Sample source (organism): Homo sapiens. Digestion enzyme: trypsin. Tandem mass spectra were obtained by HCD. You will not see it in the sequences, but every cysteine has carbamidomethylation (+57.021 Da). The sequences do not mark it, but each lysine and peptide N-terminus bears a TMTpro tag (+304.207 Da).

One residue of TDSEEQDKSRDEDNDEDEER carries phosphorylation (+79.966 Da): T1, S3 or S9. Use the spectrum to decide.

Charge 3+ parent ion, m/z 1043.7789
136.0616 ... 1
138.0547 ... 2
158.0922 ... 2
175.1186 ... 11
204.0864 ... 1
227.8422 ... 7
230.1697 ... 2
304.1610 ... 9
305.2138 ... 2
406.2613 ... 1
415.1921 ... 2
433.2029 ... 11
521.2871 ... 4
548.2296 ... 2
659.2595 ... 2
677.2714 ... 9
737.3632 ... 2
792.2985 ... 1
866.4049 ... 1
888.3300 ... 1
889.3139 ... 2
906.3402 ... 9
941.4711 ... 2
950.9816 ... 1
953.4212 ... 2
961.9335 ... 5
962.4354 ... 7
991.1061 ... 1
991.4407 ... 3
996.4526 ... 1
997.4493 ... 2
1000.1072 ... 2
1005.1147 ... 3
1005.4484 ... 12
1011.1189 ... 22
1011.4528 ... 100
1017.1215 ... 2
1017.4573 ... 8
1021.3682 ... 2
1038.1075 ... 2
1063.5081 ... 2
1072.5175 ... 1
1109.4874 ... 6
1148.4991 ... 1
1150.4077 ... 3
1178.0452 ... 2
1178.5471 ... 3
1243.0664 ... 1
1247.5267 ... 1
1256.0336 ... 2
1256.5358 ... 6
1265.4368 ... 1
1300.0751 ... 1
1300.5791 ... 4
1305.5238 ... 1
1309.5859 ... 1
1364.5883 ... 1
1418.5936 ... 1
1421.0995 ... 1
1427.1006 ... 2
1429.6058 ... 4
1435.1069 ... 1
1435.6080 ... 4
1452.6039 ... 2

The modification lies on S9, hence TDSEEQDKS(+79.97)RDEDNDEDEER. Take b4 at 737.3632, b5 at 866.4049 and b7 at 1109.4874: this evidence fits S9 and not S3. For b2 at 521.2871, b4 at 737.3632 and b7 at 1109.4874, S9 gives a match and placement on T1 gives none.

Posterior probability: 99%
Peak labels: 158.0922 y1-NH3 | 175.1186 y1 | 304.1610 y2 | 305.2138 cleaved tag | 406.2613 b1 | 415.1921 y3-H2O | 433.2029 y3 | 521.2871 b2 | 548.2296 y4 | 659.2595 y5-H2O | 677.2714 y5 | 737.3632 b4 | 792.2985 y6 | 866.4049 b5 | 888.3300 y7-H2O | 889.3139 y7-NH3 | 906.3402 y7 | 941.4711 b11-H3PO4^2 | 961.9335 y13-H3PO4^2 | 962.4354 y13-H3PO4^2 13C | 1011.1189 p-H3PO4^3 | 1021.3682 y8 | 1038.1075 p-NH3^3 | 1063.5081 b13-H3PO4^2 | 1109.4874 b7 | 1150.4077 y9 | 1178.0452 b15-H3PO4^2 | 1178.5471 b15-H3PO4^2 13C | 1256.0336 y18-H3PO4^2 | 1265.4368 y10 | 1300.0751 b17-H3PO4^2 | 1300.5791 b17-H3PO4^2 13C | 1364.5883 b18-H3PO4^2